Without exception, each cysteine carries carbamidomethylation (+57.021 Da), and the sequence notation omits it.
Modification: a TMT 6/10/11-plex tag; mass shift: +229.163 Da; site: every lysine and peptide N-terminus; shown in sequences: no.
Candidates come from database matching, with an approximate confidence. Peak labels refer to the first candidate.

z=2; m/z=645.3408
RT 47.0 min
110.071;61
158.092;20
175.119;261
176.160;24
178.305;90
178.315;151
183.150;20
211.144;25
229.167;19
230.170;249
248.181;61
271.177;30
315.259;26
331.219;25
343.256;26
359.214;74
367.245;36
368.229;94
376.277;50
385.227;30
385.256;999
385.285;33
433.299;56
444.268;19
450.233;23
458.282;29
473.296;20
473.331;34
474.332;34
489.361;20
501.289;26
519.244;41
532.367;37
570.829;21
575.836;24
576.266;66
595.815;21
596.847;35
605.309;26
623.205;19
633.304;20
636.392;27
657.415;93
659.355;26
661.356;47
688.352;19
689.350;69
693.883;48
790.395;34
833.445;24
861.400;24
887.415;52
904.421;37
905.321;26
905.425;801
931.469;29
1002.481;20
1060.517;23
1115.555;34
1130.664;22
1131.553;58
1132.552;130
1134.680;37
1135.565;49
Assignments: 158.09: y(1)-NH3, 175.12: y(1), 183.15: int PL-CO, 211.14: int PL, 230.17: cleaved tag, 271.18: y(2)-NH3, 331.22: a(1), 359.21: b(1), 367.25: y(3)-H2O, 368.23: y(3)-NH3, 385.26: y(3), 519.24: b(2), 576.27: b(3), 661.36: a(4), 689.35: b(4), 790.40: b(5), 887.42: b(6)-H2O, 905.43: b(6), 931.47: y(8), 1002.48: b(7), 1115.56: b(8)
Sequence: ECGITDPLR
Probability: 99%
Modifications: only the fixed ones
Elemental formula: C51[13C]4H93N14[15N]O18S
Intensity explained: 64%
Cleavages seen: 8 of 8
Observed mass: 1288.667 Da
Order not shown by the fragments: none

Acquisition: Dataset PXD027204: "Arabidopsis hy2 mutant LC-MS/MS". The sample is from Arabidopsis thaliana. Recorded for this sample: strain: Col-4; material: seedlings; genotype: wild type; medium: half-strength Murashige and Skoog, 1% sucrose, agar; fraction: 5. Protease: trypsin. Fragmentation: HCD; instrument: Orbitrap Fusion Lumos.